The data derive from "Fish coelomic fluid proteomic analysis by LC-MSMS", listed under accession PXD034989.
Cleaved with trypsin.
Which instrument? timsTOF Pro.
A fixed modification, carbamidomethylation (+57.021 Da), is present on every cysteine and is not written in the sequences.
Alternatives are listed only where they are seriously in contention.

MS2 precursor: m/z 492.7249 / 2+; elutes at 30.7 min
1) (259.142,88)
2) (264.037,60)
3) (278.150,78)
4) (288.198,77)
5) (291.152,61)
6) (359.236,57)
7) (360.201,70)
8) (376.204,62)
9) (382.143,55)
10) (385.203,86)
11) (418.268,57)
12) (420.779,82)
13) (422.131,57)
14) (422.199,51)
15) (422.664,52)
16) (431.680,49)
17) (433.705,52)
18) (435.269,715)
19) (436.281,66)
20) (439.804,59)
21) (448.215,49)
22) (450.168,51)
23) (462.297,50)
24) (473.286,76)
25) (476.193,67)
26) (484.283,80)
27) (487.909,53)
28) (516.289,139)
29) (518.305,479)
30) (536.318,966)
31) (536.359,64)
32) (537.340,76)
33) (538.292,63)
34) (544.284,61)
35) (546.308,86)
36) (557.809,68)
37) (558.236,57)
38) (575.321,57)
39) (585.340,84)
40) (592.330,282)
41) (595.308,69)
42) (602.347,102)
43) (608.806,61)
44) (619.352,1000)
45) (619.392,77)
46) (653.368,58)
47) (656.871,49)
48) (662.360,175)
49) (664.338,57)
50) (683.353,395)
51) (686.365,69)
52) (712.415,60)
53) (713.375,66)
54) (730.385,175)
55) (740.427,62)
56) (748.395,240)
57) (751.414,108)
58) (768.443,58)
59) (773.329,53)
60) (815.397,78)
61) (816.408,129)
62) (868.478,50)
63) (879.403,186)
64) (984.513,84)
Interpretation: DGEM[+15.9949]TFLR, probability 95%
Molecular formula: C41H65N11O15S; Calculated mass: 983.4382 Da; Precursor mass error: -3.0 ppm; Explained intensity: 47%; Backbone bonds with an ion: 4 of 7; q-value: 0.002; Neutral mass: 983.435 Da
Annotation:
1) (259.142,88) <?>
2) (264.037,60) <?>
3) (278.150,78) <?>
4) (288.198,77) <y_2>
5) (291.152,61) <?>
6) (359.236,57) <?>
7) (360.201,70) <?>
8) (376.204,62) <?>
9) (382.143,55) <?>
10) (385.203,86) <?>
11) (418.268,57) <?>
12) (420.779,82) <?>
13) (422.131,57) <?>
14) (422.199,51) <?>
15) (422.664,52) <?>
16) (431.680,49) <?>
17) (433.705,52) <?>
18) (435.269,715) <y_3>
19) (436.281,66) <?>
20) (439.804,59) <?>
21) (448.215,49) <?>
22) (450.168,51) <?>
23) (462.297,50) <?>
24) (473.286,76) <?>
25) (476.193,67) <?>
26) (484.283,80) <?>
27) (487.909,53) <?>
28) (516.289,139) <?>
29) (518.305,479) <y_4-H2O>
30) (536.318,966) <y_4>
31) (536.359,64) <?>
32) (537.340,76) <?>
33) (538.292,63) <?>
34) (544.284,61) <?>
35) (546.308,86) <?>
36) (557.809,68) <?>
37) (558.236,57) <?>
38) (575.321,57) <?>
39) (585.340,84) <?>
40) (592.330,282) <?>
41) (595.308,69) <?>
42) (602.347,102) <?>
43) (608.806,61) <?>
44) (619.352,1000) <y_5-CH4SO>
45) (619.392,77) <?>
46) (653.368,58) <?>
47) (656.871,49) <?>
48) (662.360,175) <?>
49) (664.338,57) <?>
50) (683.353,395) <y_5>
51) (686.365,69) <?>
52) (712.415,60) <?>
53) (713.375,66) <?>
54) (730.385,175) <?>
55) (740.427,62) <?>
56) (748.395,240) <y_6-CH4SO>
57) (751.414,108) <?>
58) (768.443,58) <?>
59) (773.329,53) <?>
60) (815.397,78) <?>
61) (816.408,129) <?>
62) (868.478,50) <?>
63) (879.403,186) <?>
64) (984.513,84) <?>